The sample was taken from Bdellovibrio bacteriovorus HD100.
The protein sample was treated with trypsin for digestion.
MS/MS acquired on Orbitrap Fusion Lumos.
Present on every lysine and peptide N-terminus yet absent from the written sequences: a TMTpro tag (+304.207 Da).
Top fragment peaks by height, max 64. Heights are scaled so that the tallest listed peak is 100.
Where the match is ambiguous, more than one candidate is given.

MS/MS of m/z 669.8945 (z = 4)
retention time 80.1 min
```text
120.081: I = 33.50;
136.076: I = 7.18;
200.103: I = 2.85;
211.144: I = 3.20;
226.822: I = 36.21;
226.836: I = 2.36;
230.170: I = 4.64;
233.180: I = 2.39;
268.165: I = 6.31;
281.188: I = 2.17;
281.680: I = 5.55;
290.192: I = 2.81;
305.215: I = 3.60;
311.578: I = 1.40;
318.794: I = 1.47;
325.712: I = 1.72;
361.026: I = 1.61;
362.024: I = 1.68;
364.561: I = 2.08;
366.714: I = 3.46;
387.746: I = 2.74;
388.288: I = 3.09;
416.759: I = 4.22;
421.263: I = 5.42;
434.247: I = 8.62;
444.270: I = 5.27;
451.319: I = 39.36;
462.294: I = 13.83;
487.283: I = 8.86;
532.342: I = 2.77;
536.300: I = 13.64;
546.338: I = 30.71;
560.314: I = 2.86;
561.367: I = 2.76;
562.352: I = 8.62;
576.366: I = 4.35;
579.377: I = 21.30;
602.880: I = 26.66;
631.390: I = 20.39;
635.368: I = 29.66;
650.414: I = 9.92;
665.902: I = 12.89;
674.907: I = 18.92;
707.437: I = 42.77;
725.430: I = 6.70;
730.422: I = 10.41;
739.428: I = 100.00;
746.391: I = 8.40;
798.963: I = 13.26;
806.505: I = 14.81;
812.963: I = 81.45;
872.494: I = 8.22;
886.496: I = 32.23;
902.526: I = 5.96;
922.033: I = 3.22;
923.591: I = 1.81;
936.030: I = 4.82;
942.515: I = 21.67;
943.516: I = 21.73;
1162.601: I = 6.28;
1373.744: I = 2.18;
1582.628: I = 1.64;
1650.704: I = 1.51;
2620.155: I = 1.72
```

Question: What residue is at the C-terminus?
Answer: Lysine [K].

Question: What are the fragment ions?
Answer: 451.319 (y1 +K), 579.377 (y2 +Q), 290.192 (y2^2), 650.414 (y3 +A), 325.712 (y3^2), 707.437 (y4 +G), 806.505 (y5 +V), 462.294 (b3^2 +DKA), 546.338 (b5^2 +PA), 602.880 (b6^2 +L), 631.390 (b7^2 +G), 674.907 (b8^2 +S), 739.428 (b9^2 +E), 812.963 (b10^2 +F), 886.496 (b11^2 +F), 936.030 (b12^2 +V), 561.367 (y2-H2O), 562.352 (y2-NH3), 281.680 (y2-NH3^2), 665.902 (b8-H2O^2), 730.422 (b9-H2O^2), 200.103 (int AQ), 120.081 (Imm-F), 305.215 (whole tag)

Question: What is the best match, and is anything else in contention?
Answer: DKAPALGSEFFVVGAQK (prob. 0.99)
Likely co-fragmented peptide: GSSVPIGYPVWNTGLR (3+, m/z 669.70): 536.300 (b3), 560.314 (y5), 635.368 (b4), 746.391 (y6), 902.526 (b7), 942.515 (y8), 1162.601 (y10)